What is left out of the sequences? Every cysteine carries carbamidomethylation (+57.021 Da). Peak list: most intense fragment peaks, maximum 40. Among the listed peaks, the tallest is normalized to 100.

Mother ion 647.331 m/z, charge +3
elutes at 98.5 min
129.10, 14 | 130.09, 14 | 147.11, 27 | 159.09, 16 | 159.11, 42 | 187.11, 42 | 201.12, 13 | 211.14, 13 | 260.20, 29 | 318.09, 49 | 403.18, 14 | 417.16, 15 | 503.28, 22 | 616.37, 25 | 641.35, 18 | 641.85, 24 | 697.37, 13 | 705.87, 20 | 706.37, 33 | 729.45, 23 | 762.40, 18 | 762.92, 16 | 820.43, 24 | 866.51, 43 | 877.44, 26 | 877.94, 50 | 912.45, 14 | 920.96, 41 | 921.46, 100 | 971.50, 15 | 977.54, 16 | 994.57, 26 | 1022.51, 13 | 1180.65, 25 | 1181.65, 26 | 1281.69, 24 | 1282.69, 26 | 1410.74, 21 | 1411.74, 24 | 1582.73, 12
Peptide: VSDDIETWQHLLNEIK
Assignment confidence: 0.99
Also possible: -
Formula: C86H134N22O29 | Share of listed intensity explained: 75% | Source protein: Dynein heavy chain, cytoplasmic (TGME49_294550, S8FCG7) | Position in protein: 1111-1126 | Neutral mass: 1938.971 Da | Order not fixed by the main ion series: N13-E14
Peak assignments:
| m/z | ion |
|---|---|
| 129.10 | y1-H2O |
| 130.09 | y1-NH3 |
| 147.11 | y1 |
| 159.09 | imm. W |
| 159.11 | a2 |
| 187.11 | b2 |
| 260.20 | y2 |
| 318.09 | SDD internal |
| 417.16 | b4 |
| 503.28 | y4 |
| 616.37 | y5 |
| 641.35 | y10 2+ |
| 641.85 | y10 2+ M+1 |
| 705.87 | y11 2+ |
| 706.37 | y11 2+ M+1 |
| 729.45 | y6 |
| 866.51 | y7 |
| 877.44 | y14 2+ |
| 877.94 | y14 2+ M+1 |
| 912.45 | y15-NH3 2+ |
| 920.96 | y15 2+ |
| 977.54 | y8-NH3 |
| 994.57 | y8 |
| 1180.65 | y9 |
| 1181.65 | y9 M+1 |
| 1281.69 | y10 |
| 1282.69 | y10 M+1 |
| 1410.74 | y11 |
| 1411.74 | y11 M+1 |

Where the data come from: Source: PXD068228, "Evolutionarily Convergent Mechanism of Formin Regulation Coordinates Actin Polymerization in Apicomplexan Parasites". Species: Toxoplasma gondii ME49. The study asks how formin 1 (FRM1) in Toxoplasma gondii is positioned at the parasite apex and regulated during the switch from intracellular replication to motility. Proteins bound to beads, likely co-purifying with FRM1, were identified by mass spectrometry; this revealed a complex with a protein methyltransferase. Sample conditions: strain: ME49; extract: in-gel tryptic digest. The protease here was trypsin. MS/MS acquired on Orbitrap Eclipse.